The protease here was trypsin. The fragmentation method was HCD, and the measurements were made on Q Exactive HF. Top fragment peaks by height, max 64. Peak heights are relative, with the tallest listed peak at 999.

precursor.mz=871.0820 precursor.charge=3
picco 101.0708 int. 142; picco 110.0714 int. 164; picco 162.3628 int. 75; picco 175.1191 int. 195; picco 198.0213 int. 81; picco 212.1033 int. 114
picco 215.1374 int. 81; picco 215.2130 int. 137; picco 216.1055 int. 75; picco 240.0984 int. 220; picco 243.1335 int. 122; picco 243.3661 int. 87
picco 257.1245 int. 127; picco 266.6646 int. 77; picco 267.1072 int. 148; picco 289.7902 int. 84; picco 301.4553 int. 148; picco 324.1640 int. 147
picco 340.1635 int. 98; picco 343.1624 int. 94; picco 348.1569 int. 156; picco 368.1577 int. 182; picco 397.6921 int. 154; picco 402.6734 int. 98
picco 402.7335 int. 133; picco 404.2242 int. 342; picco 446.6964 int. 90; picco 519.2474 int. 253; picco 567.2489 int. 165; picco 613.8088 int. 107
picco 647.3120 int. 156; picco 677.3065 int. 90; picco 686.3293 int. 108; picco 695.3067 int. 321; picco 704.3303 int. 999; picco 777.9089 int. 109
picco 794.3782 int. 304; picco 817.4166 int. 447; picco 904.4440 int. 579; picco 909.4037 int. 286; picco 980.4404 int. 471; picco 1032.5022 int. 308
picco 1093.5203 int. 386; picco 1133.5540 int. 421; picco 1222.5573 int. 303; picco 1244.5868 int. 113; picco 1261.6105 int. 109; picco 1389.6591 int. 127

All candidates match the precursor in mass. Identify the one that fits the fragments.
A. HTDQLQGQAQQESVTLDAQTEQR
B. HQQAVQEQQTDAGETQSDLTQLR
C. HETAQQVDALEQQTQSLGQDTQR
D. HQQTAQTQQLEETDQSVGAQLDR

C, peptide HETAQQVDALEQQTQSLGQDTQR. b and y ion matches: 1 for A, 1 for B, 23 for C and 2 for D.

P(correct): 99%
Peaks accounted for:
- 101.07: immonium Q
- 110.07: immonium H
- 175.12: y1
- 215.14: internal LE-CO
- 243.13: internal LE
- 257.12: internal QQ
- 267.11: b2
- 324.16: y5++
- 340.16: a3
- 343.16: internal QVD
- 348.16: b6++
- 368.16: b3
- 397.69: b7++
- 404.22: y3
- 446.70: b8-NH3++
- 519.25: y4
- 567.25: b5
- 647.31: y5
- 677.31: b6-H2O
- 686.33: y6-H2O
- 695.31: b6
- 704.33: y6
- 794.38: b7
- 817.42: y7
- 904.44: y8
- 909.40: b8
- 980.44: b9
- 1032.50: y9
- 1093.52: b10
- 1133.55: y10
- 1222.56: b11
- 1244.59: y11-NH3
- 1261.61: y11
- 1389.66: y12